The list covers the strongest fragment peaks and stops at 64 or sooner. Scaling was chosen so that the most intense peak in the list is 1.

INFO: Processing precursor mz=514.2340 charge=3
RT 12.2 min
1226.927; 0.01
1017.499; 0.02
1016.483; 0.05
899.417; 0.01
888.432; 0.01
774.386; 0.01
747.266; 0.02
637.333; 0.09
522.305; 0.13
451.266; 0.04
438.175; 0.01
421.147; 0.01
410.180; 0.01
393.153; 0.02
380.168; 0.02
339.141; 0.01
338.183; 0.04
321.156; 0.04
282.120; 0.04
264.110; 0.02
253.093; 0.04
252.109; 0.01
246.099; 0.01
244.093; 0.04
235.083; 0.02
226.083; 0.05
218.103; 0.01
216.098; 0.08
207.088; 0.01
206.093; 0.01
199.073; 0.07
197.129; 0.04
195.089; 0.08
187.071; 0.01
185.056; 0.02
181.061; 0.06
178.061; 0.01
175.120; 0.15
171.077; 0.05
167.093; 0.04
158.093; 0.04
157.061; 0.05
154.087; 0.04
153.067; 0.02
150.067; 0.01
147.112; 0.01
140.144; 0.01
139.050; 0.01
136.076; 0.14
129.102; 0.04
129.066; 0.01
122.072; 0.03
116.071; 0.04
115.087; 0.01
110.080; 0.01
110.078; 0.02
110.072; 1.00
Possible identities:
* NESGHGANHDALYR (prob. 99%)
Calculated monoisotopic mass: 1539.6815 Da; Precursor mass error: -0.8 ppm; Cleavages seen: 9 of 13; Observed mass: 1539.680 Da; Specificity: one end was not made by the enzyme
Peaks accounted for: y1 = 175.120; y2 = 338.183; y3 = 451.266; y4 = 522.305; y5 = 637.333; y6 = 774.386; y7 = 888.432; y9 = 1016.483; b2 = 244.093; y1-NH3 = 158.093; y2-NH3 = 321.156; b2-H2O = 226.083; a2 = 216.098; internal-GA = 129.066; internal-GH-CO = 167.093; internal-DA = 187.071; internal-GH = 195.089; internal-NH = 252.109; internal-HD = 253.093; internal-SGH-H2O = 264.110; internal-SGH = 282.120; internal-SGHG = 339.141; internal-HGAN = 380.168; internal-ANHD = 438.175; imm. H = 110.072; imm. Y = 136.076

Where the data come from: Digest: trypsin. Peptide fragmentation: HCD.